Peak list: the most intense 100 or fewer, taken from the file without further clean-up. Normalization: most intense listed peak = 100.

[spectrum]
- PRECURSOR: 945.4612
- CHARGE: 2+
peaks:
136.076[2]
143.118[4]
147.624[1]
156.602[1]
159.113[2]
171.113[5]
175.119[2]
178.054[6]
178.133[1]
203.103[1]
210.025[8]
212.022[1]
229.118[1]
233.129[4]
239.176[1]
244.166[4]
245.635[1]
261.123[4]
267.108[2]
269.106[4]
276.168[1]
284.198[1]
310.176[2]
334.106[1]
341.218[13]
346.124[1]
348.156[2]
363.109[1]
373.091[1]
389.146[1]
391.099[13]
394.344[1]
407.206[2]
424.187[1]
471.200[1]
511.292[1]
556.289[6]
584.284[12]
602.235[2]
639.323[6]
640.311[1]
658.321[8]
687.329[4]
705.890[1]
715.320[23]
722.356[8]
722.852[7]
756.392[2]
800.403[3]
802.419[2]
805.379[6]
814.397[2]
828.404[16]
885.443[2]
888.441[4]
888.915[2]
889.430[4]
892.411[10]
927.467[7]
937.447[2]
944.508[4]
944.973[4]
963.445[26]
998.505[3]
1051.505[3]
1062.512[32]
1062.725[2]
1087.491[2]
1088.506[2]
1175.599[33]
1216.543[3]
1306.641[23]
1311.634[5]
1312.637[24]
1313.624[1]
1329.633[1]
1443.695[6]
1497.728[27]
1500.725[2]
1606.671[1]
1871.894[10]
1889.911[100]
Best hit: IGFEHMIVASFNHMTR (prob. 99%)
Backbone bonds with an ion: 13 of 15
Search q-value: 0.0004
Species: Nematostella vectensis
Observed mass: 1888.908 Da
Order not fixed by the main ion series: F3-E4, N12-H13
Peak identities:
- 143.12: a2+
- 171.11: b2+
- 175.12: y1+
- 267.11: EH internal
- 269.11: HM internal
- 276.17: y2+
- 284.20: IVA internal
- 407.21: y3+
- 471.20: GFEH internal
- 556.29: a5+
- 584.28: b5+
- 640.31: y5-H2O+
- 658.32: y5+
- 687.33: a6+
- 715.32: b6+
- 722.36: y12++
- 722.85: y12++ isotope
- 805.38: y6+
- 828.40: b7+
- 888.92: y15++
- 892.41: y7+
- 927.47: b8+
- 963.45: y8+
- 998.51: b9+
- 1062.51: y9+
- 1175.60: y10+
- 1306.64: y11+
- 1329.63: b12-NH3+
- 1443.70: y12+
- 1889.91: precursor+

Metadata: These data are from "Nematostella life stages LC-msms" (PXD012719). Source species: Nematostella vectensis. Proteins were digested with trypsin. Spectra were acquired on Q Exactive. Charge deconvolution was applied to those fragments whose charge was readable.